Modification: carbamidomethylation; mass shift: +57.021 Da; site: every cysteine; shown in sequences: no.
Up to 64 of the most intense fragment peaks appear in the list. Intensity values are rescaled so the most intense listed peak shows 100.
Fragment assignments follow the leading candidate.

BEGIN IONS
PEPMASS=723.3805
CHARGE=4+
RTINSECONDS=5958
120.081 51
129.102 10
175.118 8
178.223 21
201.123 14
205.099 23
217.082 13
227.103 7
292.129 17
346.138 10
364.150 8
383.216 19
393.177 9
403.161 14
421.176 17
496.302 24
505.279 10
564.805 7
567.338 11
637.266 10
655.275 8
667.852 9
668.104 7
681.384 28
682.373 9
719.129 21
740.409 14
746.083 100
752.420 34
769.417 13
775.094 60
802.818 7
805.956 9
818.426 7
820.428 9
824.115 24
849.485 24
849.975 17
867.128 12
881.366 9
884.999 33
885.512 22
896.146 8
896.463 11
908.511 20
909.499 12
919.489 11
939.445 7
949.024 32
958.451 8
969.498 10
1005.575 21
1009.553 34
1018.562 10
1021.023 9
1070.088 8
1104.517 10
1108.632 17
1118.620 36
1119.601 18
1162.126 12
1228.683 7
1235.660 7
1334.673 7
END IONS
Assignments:
imm. F 120.081
y1 175.118
internal-VT 201.123
b2 205.099
internal-SE 217.082
internal-PE 227.103
b3 292.129
internal-SEF 364.150
y3 383.216
a4 393.177
b4-18 403.161
b4 421.176
y4 496.302
y10^2 505.279
y5 567.338
b6-18 637.266
b6 655.275
y6 681.384
parent-17^4 719.129
y21^3 746.083
y7 752.420
y22^3 775.094
y15^2 805.956
y23^3 824.115
y16^2 849.485
y24^3 867.128
b8 881.366
y17^2 884.999
y25^3 896.146
y9 908.511
y18^2 949.024
y19^2 1005.575
y10 1009.553
y20^2 1070.088
b10-18 1104.517
y11 1108.632
y21^2 1118.620
y22^2 1162.126
y23^2 1235.660
y25-18^2 1334.673
Peptide: FGSEFSPELQASFQKVVTGVANALAHR 99%
PTMs: none
Elemental formula: C130H200N36O39
Error: +5.4 ppm
Intensity explained: 76%
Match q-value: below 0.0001
Organism: Bos taurus
Residues whose order the peaks leave open: F1-G2, F13-V16, G19-V20, A25-H26

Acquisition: organism=Mus musculus. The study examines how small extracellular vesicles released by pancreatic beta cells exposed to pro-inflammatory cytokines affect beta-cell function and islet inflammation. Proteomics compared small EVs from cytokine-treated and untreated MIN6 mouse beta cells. The sample: strain: MIN6; material: small extracellular vesicles from beta cells. Digestion: trypsin. Instrument: Orbitrap Fusion Lumos (fragmentation by HCD).